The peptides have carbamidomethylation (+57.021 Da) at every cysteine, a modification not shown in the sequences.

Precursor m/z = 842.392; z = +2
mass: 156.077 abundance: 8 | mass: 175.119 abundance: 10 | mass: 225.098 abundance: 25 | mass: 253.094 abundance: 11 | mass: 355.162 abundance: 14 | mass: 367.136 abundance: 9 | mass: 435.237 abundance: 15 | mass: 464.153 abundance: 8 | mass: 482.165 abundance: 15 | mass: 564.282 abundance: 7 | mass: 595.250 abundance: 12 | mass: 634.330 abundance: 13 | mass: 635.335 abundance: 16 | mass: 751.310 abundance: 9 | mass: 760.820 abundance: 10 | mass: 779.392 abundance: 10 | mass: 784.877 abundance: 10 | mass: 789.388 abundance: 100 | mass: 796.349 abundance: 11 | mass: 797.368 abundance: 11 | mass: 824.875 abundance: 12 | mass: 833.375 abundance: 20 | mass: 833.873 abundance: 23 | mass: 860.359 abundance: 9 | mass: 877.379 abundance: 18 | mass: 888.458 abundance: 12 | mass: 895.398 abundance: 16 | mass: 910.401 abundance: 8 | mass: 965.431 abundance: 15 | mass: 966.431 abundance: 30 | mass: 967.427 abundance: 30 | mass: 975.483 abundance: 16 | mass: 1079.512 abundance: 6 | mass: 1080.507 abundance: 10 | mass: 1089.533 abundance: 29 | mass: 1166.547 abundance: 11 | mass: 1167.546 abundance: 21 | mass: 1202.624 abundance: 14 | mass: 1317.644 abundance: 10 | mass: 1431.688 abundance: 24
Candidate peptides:
1) N(+0.98)HNDLNSVPQEPYR [0.99]
PTMs: deamidation on N1
Chemical formula: C71H106N22O26
Share of listed intensity explained: 64%
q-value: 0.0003
Precursor neutral mass: 1682.769 Da
Residues whose order the peaks leave open: P9-Q10, P12-Y13
Peak labels: 175.119 is y1, 225.098 is a2, 253.094 is b2, 355.162 is int PQE, 367.136 is b3, 435.237 is y3, 464.153 is b4-H2O, 482.165 is b4, 564.282 is y4, 595.250 is b5, 784.877 is y13++, 789.388 is y6, 833.375 is parent-H2O++, 833.873 is parent-NH3++, 877.379 is b8-H2O, 888.458 is y7, 895.398 is b8, 975.483 is y8, 1089.533 is y9, 1202.624 is y10, 1317.644 is y11, 1431.688 is y12

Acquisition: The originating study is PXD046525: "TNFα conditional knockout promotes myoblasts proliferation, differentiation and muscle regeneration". The sample originates from Mus musculus. The sample: material: primary myoblasts; genotype: floxed control (Tnf flox); time: 2 days differentiation; extract: cytoplasmic protein fraction. Protease for the digest: trypsin. The peptide ions were fragmented by HCD; the mass spectrometer was Orbitrap Exploris 480.